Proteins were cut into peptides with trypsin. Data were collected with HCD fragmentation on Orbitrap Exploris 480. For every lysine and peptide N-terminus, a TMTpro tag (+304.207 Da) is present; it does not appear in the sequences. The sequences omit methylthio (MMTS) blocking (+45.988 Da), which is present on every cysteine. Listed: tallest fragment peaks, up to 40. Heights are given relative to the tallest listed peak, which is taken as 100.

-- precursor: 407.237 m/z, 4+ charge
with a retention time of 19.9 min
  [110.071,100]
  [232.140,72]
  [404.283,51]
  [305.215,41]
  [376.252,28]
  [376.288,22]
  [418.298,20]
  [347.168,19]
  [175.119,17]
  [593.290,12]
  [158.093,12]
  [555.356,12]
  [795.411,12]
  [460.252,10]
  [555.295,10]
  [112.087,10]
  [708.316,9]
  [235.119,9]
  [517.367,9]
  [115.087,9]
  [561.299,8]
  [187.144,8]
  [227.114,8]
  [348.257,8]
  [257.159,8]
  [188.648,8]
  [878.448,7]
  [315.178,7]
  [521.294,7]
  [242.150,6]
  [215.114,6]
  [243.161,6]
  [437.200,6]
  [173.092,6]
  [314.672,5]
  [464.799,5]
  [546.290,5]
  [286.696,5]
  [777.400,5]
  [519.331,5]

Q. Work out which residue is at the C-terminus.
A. Arginine, written R.

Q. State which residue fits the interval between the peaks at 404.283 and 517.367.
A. The residue matching the gap of 113.084 is leucine or isoleucine (L/I), residue mass 113.084.

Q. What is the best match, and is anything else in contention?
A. VLASRPHTLDGR (near certain)

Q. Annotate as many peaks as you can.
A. imm. H = 110.071, y2 = 232.140, b1 = 404.283, tag ion = 305.215, a1 = 376.288, y3 = 347.168, y1 = 175.119, y1-NH3 = 158.093, y7 = 795.411, y4 = 460.252, y10²⁺ = 555.295, imm. R-NH3 = 112.087, PH internal = 235.119, b2 = 517.367, y5 = 561.299, ASR internal = 315.178, y2-NH3 = 215.114, b6²⁺ = 464.799, y10-H2O²⁺ = 546.290, y7-H2O = 777.400